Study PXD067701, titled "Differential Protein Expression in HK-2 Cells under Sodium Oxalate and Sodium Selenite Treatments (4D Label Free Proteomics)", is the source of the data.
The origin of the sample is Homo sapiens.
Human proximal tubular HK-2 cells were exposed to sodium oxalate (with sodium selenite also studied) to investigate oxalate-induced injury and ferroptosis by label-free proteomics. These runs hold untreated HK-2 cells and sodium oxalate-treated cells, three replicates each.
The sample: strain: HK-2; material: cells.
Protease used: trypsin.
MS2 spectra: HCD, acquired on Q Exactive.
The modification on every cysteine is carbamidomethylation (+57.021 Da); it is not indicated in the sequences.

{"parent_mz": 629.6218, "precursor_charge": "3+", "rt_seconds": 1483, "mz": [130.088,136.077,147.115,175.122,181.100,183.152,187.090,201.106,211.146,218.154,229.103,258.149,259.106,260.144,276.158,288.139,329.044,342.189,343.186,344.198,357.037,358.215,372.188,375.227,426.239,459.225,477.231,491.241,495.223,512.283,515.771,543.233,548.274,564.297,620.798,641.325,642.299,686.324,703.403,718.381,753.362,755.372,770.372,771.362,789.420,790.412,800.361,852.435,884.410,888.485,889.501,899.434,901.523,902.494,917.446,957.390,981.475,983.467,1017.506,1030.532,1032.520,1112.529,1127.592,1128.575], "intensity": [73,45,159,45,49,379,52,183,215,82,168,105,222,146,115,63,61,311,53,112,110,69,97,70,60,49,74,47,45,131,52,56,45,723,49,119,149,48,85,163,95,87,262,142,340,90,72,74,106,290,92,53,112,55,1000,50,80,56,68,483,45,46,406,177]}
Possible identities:
- TWNDLGDKYNSMEDAK | tentative, 55%
- none of these | tentative, 45%
Ion assignments: y1-17 130.088, immonium Y 136.077, y1 147.115, y2 218.154, a2 260.144, b2 288.139, y14(2+) 800.361, y15-18(2+) 884.410